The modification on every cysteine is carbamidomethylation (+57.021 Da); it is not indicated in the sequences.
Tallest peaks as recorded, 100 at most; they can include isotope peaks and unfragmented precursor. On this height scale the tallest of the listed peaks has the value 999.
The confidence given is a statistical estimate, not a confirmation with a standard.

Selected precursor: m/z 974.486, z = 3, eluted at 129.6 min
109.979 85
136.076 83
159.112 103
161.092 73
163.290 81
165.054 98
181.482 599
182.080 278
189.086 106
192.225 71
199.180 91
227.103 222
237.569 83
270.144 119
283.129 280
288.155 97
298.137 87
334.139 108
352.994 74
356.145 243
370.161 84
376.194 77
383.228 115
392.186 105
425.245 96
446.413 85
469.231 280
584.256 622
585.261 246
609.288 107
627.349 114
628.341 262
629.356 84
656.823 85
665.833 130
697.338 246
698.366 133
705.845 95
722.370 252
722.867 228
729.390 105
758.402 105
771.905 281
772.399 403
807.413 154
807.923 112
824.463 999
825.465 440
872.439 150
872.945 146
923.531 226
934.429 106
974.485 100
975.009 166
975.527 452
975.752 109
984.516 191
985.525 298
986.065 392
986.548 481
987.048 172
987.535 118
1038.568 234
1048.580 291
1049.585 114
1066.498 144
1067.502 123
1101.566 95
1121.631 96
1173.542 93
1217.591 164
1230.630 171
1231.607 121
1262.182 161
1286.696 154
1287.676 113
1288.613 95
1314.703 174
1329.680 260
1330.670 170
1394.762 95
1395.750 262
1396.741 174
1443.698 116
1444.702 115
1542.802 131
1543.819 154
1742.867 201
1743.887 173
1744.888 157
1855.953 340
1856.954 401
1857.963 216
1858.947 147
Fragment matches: y1 at 182.080, y2 at 283.129, y3 at 370.161, y9 at 1066.498, b9 at 1101.566, b10 at 1230.630, b11 at 1329.680, b12 at 1443.698, b12 2+ at 722.370, b13 at 1542.802, b13 2+ at 771.905, b14 2+ at 807.413, b15 at 1742.867, b16 at 1855.953, b11-NH3 2+ at 656.823, a2 at 199.180, p 3+ at 974.485, int. PEE at 356.145, int. ELPE at 469.231, int. PEEID at 584.256, int. PEEIDI at 697.338, imm(Y) at 136.076, int. PEEID M+1 at 585.261, b12 2+ M+1 at 722.867, y9 M+1 at 1067.502, b12 M+1 at 1444.702, b16 M+1 at 1856.954, b16 M+2 at 1857.963
ID: ILNDVQDRFEVNVAELPEEIDISTY 90%
Modifications: none
Monoisotopic mass: 2920.4342 Da
Bond coverage: 11 of 24
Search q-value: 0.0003
Protein: ATP-dependent RNA helicase DDX39A (DDX39A, O00148)
Protein's organism: Homo sapiens
Neutral mass: 2920.436 Da
Specificity: one end was not made by the enzyme

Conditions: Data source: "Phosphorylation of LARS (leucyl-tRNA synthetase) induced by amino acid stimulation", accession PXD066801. The biological source of the sample is Homo sapiens. The sample: strain: HEK293T; material: cells; genotype: overexpression of FLAG-tagged LARS; extract: anti-FLAG affinity purification, in-gel digest of LARS band. enzyme=trypsin. The instrument in this experiment was Orbitrap Eclipse.